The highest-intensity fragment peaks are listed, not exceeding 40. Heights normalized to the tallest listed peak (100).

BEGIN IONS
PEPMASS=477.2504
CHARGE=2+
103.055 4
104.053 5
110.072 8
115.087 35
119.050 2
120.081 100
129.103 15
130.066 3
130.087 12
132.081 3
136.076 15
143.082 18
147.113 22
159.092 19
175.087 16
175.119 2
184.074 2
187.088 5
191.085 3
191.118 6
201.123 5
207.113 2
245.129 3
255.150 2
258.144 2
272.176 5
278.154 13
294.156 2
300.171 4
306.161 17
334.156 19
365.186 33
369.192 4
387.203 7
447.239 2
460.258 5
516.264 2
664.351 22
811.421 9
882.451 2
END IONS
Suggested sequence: AAFWLSMK, probability 99%
Modified residues: none; Elemental formula: C46H68N10O10S; Mass error: +2.3 ppm; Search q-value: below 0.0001; Source protein: ATP-dependent 6-phosphofructokinase (emp-3, Q7SI23); Location: 802-809; Residues the ladder does not order: W4-L5
Fragment annotation: 104.053 (immonium M) | 115.087 (a2) | 120.081 (immonium F) | 129.103 (y1-H2O) | 130.087 (y1-NH3) | 143.082 (b2) | 147.113 (y1) | 159.092 (immonium W) | 201.123 (internal LS) | 272.176 (internal WL-CO) | 278.154 (y2) | 300.171 (internal WL) | 306.161 (internal FW-CO) | 334.156 (internal FW) | 365.186 (y3) | 369.192 (internal WLS-H2O) | 387.203 (internal WLS) | 447.239 (internal FWL) | 460.258 (y4-H2O) | 664.351 (y5) | 811.421 (y6) | 882.451 (y7)

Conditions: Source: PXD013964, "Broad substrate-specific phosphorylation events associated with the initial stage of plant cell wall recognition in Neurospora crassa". The sample was prepared from Neurospora crassa. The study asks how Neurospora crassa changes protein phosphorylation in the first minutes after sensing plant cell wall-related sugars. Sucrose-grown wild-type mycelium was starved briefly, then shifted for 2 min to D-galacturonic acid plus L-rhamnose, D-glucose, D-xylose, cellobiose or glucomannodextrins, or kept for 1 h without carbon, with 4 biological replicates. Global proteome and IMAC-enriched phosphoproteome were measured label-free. Experimental condition: strain: FGSC 2489; genotype: wild type; medium: Vogel's salts, pre-grown on 2% sucrose; treatment: cellobiose; dose: 0.5%; time: 2 minute. Cleaved with trypsin. For these measurements the instrument was Q Exactive.